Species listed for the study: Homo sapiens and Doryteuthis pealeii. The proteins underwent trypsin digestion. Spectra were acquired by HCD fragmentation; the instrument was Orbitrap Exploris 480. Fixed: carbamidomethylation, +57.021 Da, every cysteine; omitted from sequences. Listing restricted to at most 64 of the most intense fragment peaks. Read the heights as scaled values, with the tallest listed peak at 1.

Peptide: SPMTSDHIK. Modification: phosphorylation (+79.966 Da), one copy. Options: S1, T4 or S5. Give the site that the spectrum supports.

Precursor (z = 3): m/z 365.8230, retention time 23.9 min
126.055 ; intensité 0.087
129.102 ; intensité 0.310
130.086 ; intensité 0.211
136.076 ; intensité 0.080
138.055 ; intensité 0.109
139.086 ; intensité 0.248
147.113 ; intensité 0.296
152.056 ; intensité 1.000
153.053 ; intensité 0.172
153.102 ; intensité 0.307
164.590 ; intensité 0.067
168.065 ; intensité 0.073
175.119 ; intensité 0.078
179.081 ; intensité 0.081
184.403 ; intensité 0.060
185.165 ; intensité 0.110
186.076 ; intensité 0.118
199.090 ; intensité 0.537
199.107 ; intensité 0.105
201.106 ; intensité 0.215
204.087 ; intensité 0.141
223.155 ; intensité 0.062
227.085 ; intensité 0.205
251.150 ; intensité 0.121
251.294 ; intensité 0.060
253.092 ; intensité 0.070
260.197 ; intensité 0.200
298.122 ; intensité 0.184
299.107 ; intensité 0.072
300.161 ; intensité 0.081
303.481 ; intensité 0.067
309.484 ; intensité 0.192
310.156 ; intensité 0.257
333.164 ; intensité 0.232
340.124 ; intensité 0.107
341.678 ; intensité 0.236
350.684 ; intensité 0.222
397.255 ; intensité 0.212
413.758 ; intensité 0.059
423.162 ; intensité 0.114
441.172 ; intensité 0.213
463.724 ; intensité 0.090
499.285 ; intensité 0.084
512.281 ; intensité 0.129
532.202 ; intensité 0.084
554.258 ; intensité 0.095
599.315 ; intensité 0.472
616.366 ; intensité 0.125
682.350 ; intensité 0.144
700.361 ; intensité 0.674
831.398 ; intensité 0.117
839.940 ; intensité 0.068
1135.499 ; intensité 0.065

The modified site is S1, giving S[Phospho]PMTSDHIK. Ion(s) y6++ at 350.684, y6+ at 700.361 and y7+ at 831.398: match for S1, no match for T4. It is S1, and not S5, that fits y6++ at 350.684, y5+ at 599.315 and y6+ at 700.361.

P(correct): 99%
Matched peaks:
| m/z | ion |
|---|---|
| 129.10 | y1-H2O+ |
| 130.09 | y1-NH3+ |
| 147.11 | y1+ |
| 260.20 | y2+ |
| 298.12 | b3-H3PO4+ |
| 300.16 | y5++ |
| 310.16 | y8+++ |
| 333.16 | precursor-H3PO4+++ |
| 340.12 | internal SDH |
| 341.68 | y6-H2O++ |
| 350.68 | y6++ |
| 397.26 | y3+ |
| 441.17 | internal TSDH |
| 512.28 | y4+ |
| 599.32 | y5+ |
| 682.35 | y6-H2O+ |
| 700.36 | y6+ |
| 831.40 | y7+ |